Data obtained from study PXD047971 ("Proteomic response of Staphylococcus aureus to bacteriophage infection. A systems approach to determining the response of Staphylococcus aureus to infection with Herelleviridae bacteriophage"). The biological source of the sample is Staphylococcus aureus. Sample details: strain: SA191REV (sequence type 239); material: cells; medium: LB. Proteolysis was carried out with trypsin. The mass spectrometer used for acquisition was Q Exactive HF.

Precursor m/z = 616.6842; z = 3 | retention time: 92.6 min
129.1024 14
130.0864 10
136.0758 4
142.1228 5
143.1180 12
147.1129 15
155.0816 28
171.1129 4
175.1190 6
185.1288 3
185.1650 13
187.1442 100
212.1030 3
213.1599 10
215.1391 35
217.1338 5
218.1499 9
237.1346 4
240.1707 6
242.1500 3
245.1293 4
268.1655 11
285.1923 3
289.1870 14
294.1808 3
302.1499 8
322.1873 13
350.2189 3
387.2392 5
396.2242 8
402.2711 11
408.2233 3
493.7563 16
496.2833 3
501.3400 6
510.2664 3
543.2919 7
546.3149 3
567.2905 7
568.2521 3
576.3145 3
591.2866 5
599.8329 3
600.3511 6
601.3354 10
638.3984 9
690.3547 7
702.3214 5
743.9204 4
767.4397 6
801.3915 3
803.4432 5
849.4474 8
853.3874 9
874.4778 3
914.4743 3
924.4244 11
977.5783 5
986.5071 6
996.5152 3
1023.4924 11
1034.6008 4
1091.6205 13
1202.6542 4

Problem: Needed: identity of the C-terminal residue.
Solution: Lysine [K].

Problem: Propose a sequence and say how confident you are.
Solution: TIFPGIQGGPLEHVIAAK (0.99)

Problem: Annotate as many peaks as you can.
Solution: y1-H2O 129.10, y1-NH3 130.09, int(GI-CO) 143.12, y1 147.11, int(PG) 155.08, int(GI) 171.11, int(IA) 185.13, int(VI-CO) 185.17, a2 187.14, int(GGP) 212.10, int(VI) 213.16, b2 215.14, int(FP-CO) 217.13, y2 218.15, int(HV) 237.13, int(IQ) 242.15, int(FP) 245.13, int(PGI) 268.17, y3 289.19, int(FPG) 302.15, int(HVI) 350.22, int(PGIQ) 396.22, y4 402.27, y15³⁺ 496.28, y5 501.34, int(PGIQGG) 510.27, y11²⁺ 546.31, int(PLEHV) 576.31, y12-H2O²⁺ 601.34, y6 638.40, y15²⁺ 743.92, y7 767.44, y9 977.58, y10 1034.60, y11 1091.62, y12-NH3 1202.65